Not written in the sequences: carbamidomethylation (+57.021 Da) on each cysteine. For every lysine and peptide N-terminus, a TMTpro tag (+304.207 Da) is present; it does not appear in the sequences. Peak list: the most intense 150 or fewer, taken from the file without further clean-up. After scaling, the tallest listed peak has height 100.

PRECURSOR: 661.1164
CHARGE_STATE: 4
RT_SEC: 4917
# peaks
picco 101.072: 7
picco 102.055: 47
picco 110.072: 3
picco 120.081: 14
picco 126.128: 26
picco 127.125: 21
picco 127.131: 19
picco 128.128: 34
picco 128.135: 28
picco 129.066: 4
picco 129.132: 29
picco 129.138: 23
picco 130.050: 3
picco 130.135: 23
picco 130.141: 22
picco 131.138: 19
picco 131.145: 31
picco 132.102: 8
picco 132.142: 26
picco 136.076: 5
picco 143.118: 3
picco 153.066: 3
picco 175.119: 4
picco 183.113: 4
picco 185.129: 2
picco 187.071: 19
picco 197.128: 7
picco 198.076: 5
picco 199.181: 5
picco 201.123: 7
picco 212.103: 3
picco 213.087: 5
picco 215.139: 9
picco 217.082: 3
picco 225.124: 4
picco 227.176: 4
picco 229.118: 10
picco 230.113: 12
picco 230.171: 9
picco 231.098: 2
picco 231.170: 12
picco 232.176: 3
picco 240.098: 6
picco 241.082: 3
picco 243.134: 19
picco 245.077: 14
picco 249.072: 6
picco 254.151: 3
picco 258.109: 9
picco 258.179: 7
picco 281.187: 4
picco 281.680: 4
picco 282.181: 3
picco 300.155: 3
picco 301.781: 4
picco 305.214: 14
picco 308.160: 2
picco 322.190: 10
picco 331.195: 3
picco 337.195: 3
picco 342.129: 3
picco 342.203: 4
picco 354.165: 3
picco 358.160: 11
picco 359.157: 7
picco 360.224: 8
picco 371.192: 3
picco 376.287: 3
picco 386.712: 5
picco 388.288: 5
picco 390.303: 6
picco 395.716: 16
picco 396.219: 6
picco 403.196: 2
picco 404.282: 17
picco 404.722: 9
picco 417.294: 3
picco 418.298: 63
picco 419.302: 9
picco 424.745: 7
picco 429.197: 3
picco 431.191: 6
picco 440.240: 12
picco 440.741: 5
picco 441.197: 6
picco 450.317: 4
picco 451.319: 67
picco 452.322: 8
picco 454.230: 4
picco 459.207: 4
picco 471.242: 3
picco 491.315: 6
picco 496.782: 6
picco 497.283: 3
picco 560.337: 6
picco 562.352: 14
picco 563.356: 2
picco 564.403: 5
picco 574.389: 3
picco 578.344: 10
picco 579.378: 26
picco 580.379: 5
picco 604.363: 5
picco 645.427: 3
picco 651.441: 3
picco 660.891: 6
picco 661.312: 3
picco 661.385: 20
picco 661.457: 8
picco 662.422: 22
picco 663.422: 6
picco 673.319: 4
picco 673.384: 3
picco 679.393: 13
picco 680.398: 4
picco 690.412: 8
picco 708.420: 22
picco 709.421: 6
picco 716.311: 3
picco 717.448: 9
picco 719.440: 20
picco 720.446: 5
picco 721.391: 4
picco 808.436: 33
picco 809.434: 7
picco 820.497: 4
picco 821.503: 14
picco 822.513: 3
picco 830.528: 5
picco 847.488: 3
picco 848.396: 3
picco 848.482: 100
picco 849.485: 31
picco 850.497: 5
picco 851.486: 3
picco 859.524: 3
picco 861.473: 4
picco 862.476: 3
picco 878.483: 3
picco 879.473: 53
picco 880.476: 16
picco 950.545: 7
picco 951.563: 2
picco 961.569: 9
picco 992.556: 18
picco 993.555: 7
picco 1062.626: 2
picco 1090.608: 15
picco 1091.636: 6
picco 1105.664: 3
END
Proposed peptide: VSSTEALIDELTQELEQK
Probability: 99%
Next best: none in contention
Mods: only the fixed ones | Chemical formula: C102[13C]14H195N23[15N]4O41 | Monoisotopic mass: 2640.4355 Da | Mass error: +0.4 ppm | Bond coverage: 12 of 17 | Neutral mass: 2640.436 Da
Interpreted peaks:
| m/z | ion |
|---|---|
| 101.072 | imm Q |
| 102.055 | imm E |
| 126.128 | reporter |
| 127.125 | reporter |
| 127.131 | reporter |
| 128.128 | reporter |
| 128.135 | reporter |
| 129.132 | reporter |
| 129.138 | reporter |
| 130.135 | reporter |
| 130.141 | reporter |
| 131.138 | reporter |
| 131.145 | reporter |
| 132.142 | reporter |
| 281.680 | y2-NH3 2+ |
| 305.214 | tag ion |
| 342.203 | int. LID |
| 358.160 | int. IDE |
| 359.157 | int. TQE |
| 371.192 | int. QEL |
| 376.287 | a1 |
| 404.282 | b1 |
| 451.319 | y1 |
| 452.322 | y1 M+1 |
| 459.207 | int. DELT |
| 471.242 | int. LIDE |
| 491.315 | b2 |
| 560.337 | b3-H2O |
| 562.352 | y2-NH3 |
| 563.356 | y2-NH3 M+1 |
| 578.344 | b3 |
| 579.378 | y2 |
| 580.379 | y2 M+1 |
| 679.393 | b4 |
| 680.398 | b4 M+1 |
| 690.412 | y3-H2O |
| 708.420 | y3 |
| 709.421 | y3 M+1 |
| 808.436 | b5 |
| 809.434 | b5 M+1 |
| 821.503 | y4 |
| 822.513 | y4 M+1 |
| 879.473 | b6 |
| 880.476 | b6 M+1 |
| 950.545 | y5 |
| 992.556 | b7 |
| 993.555 | b7 M+1 |

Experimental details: Sample organism: Arabidopsis thaliana. The study asks how autophagy contributes to acquired thermotolerance in Arabidopsis lacking the HSP70 co-chaperone FES1a. atg7 and atg7 fes1a seedlings were heat-acclimated, exposed to lethal heat stress and allowed to recover for 24 h, with unstressed seedlings as controls, in three biological replicates. Proteomes were compared by TMT quantitative proteomics. Sample details: material: seedlings; medium: MS solid medium. enzyme=trypsin. Measured on Q Exactive HF (HCD).